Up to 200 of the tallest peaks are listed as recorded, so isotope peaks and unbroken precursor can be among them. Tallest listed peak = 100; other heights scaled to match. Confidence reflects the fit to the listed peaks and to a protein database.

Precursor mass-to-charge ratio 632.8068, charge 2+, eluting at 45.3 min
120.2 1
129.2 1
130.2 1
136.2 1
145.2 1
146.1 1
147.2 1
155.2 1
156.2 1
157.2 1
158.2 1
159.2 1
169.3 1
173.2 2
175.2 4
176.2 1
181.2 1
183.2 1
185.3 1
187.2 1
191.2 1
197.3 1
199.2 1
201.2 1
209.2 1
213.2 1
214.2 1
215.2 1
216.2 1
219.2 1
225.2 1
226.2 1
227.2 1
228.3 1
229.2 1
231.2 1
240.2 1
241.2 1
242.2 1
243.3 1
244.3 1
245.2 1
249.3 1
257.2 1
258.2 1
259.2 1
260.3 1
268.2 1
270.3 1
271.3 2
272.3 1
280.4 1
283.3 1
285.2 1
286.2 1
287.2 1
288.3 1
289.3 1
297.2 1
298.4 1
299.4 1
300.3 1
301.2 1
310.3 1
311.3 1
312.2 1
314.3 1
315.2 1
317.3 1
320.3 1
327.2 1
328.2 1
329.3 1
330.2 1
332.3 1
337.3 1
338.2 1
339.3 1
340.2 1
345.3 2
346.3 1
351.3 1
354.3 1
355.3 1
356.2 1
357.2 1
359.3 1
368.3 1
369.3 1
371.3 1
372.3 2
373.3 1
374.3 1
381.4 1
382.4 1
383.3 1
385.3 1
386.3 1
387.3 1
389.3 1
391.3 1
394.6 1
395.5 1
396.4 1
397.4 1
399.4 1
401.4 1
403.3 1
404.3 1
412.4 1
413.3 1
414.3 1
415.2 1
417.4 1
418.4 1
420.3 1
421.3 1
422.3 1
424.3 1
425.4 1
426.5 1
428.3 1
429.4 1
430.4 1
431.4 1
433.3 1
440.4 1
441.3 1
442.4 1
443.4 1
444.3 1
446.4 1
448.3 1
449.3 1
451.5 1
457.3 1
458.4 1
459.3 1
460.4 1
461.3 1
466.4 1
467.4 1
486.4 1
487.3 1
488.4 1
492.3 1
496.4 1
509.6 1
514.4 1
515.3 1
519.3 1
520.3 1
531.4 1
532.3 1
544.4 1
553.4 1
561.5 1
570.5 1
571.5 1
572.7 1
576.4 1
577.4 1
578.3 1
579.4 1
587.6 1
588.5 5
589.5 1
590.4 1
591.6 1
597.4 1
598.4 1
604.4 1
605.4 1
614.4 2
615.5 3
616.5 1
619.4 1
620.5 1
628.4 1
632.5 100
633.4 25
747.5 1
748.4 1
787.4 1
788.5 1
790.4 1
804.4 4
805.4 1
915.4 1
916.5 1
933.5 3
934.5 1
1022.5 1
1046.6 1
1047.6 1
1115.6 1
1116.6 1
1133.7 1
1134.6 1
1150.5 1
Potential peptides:
* MSLEGQMAELR (prob. 0.99)
Elemental formula: C51H89N15O18S2 | Intensity explained: 14% | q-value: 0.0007 | Species: Homo sapiens | Measured neutral mass: 1263.599 Da
Ion assignments: 175.2 y1+, 288.3 y2+, 417.4 y3+, 488.4 y4+, 619.4 y5+, 747.5 y6+, 804.4 y7+, 933.5 y8+, 1046.6 y9+, 1133.7 y10+, 219.2 b2+, 332.3 b3+, 158.2 y1-NH3+, 271.3 y2-NH3+, 1115.6 y10-H2O+, 201.2 b2-H2O+, 314.3 b3-H2O+, 443.4 b4-H2O+, 191.2 a2+, 433.3 a4+, 418.4 y3+ M+1, 444.3 b4-H2O+ M+1, 620.5 y5+ M+1, 748.4 y6+ M+1, 805.4 y7+ M+1, 934.5 y8+ M+1, 1047.6 y9+ M+1, 1134.6 y10+ M+1

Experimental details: Sampled organism(s): Homo sapiens. Sample details: material: skeletal muscle biopsy; clinical group: healthy (no neuromuscular disorder); extract: whole tissue protein lysate, tryptic digest. The proteins had been digested by trypsin. Peptides were fragmented with HCD and the spectra were recorded on Orbitrap Fusion Lumos. Expect fragment mass errors of up to 0.5 m/z.